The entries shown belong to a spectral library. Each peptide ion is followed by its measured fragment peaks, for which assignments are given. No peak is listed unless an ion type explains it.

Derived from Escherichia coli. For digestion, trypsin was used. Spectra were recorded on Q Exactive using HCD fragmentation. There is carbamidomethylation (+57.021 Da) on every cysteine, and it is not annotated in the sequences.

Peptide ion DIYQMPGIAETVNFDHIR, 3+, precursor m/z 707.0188
175.119	35	y1
201.123	100	a2
229.118	27	b2
268.165	26	internal PGI
288.202	14	y2
339.202	16	internal PGIA
425.262	45	y3
687.356	10	y5
734.880	24	y13^2
801.398	27	y6
900.470	22	y7
1001.515	32	y8
1130.556	23	y9
1201.594	49	y10
1371.700	12	y12
1468.755	16	y13
Conf.: 90%

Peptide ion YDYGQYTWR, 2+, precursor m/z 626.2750
101.071	10	immonium Q
136.076	100	immonium Y
158.092	5	y1-NH3
159.092	5	immonium W
175.119	20	y1
186.087	3	internal GQ
251.102	15	a2
279.097	10	b2
344.171	4	y2-NH3
361.197	4	y2
462.247	5	y3
753.368	3	y5
810.387	14	y6
973.452	10	y7
1088.474	3	y8
Conf.: 99%